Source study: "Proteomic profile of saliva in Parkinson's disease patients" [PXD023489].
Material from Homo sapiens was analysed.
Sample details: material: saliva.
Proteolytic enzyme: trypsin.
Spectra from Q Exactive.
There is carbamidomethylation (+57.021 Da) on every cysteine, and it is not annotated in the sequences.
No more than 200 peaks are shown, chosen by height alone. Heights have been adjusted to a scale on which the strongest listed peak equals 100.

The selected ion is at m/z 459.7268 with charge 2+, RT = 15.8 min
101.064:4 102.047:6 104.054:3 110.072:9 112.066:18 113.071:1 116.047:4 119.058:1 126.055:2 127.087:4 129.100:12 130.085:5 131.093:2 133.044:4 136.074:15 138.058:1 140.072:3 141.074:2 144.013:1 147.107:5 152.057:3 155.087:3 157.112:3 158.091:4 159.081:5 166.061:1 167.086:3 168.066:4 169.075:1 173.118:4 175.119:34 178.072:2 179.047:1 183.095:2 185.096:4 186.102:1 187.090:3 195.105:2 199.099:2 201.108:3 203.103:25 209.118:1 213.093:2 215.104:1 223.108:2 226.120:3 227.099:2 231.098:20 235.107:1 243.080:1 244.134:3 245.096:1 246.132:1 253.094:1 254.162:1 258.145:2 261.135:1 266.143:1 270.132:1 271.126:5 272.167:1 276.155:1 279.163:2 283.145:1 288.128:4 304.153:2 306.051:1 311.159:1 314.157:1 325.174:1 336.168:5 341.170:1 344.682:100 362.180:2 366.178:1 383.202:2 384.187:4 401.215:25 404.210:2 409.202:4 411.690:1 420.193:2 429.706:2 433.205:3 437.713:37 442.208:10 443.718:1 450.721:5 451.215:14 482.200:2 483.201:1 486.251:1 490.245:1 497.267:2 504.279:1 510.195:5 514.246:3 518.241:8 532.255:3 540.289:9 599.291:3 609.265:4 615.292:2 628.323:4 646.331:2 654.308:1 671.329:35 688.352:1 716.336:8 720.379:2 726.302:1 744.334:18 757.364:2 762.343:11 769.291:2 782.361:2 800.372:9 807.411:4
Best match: TEMRPER
P(correct): 0.99
Modified residues: none
Bonds covered: 6 of 6
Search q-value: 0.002
Protein: Cornulin (CRNN, Q9UBG3)
Location: 204-210
Protein's organism: Homo sapiens
Neutral mass: 917.439 Da
Cleavage: one end was not made by the enzyme
Residues the ladder does not order: none
Peak labels: y5^2+ (344.682) | y5-17 (671.329) | y1 (175.119) | y3 (401.215) | a2 (203.103) | b2 (231.098) | b6 (744.334) | precursor-17^2+ (451.215) | y6-17 (800.372) | y4-17 (540.289) | b4 (518.241) | a6 (716.336) | precursor-18^2+ (450.721) | y5-17^2+ (336.168) | y3-17 (384.187) | y6^2+ (409.202) | y1-17 (158.091) | imm. M (104.054) | EMRP internal (514.246) | y3-18 (383.202) | y4^2+ (279.163) | b5 (615.292) | RP internal (254.162) | y5 (688.352) | a4 (490.245)